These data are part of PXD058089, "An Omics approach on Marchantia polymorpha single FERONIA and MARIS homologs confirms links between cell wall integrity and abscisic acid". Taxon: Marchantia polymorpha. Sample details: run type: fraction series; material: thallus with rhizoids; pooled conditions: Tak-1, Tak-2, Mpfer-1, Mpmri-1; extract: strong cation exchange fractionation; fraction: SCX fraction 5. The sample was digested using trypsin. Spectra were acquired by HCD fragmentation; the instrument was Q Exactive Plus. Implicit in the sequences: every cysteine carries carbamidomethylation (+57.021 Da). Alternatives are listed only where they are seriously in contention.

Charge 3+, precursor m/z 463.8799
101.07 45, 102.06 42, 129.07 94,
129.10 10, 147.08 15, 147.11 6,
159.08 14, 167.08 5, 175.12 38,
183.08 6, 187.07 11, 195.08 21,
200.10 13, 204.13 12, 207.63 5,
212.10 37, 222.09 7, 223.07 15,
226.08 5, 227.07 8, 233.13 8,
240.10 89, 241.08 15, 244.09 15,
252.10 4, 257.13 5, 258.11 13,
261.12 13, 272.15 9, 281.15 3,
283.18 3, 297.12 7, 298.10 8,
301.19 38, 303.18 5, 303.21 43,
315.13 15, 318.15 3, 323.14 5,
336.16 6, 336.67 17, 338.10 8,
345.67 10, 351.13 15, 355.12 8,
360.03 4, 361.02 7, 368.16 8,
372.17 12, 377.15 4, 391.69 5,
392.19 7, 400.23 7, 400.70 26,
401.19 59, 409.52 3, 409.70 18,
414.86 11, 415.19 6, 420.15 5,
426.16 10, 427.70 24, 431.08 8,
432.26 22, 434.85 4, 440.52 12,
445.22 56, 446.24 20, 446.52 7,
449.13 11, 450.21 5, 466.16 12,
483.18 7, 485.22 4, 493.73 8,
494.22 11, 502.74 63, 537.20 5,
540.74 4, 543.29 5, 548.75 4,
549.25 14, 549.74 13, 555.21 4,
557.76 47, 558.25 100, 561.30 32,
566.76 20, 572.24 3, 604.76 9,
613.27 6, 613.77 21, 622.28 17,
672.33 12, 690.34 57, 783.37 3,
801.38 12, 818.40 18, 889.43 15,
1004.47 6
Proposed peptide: EQQDAQEEEKR
P(correct): 0.99
Also possible: -
Modified residues: none | Elemental formula: C54H88N18O25 | Monoisotopic mass: 1388.6168 Da | Precursor mass error: +0.8 ppm | Bond coverage: 9 of 10 | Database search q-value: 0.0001 | Measured neutral mass: 1388.618 Da | Order taken from the database: E1-Q2
Explained peaks: y9-NH3^2 558.25, b2-H2O 240.10, y8^2 502.74, y6-NH3^2 401.19, y5 690.34, y7^2 445.22, y9-H2O^2 557.76, Imm-Q 101.07, y2 303.21, a1 102.06, y1 175.12, y4 561.30, y6-H2O^2 400.70, y3 432.26, y9^2 566.76, y6 818.40, y6^2 409.70, y5-H2O^2 336.67, y10-NH3^2 622.28, y7 889.43, QD internal 244.09, QDA internal 315.13, b2-NH3 241.08, DA-CO internal 159.08, AQ internal 200.10, b2 258.11, y5-H2O 672.33, y6-NH3 801.38, y8-NH3^2 494.22, DA internal 187.07, y5^2 345.67, y4-H2O^2 272.15, b3-H2O 368.16, y8-H2O^2 493.73, b4-H2O 483.18, y8 1004.47, y3-H2O^2 207.63, y4-H2O 543.29, QQ internal 257.13, y4^2 281.15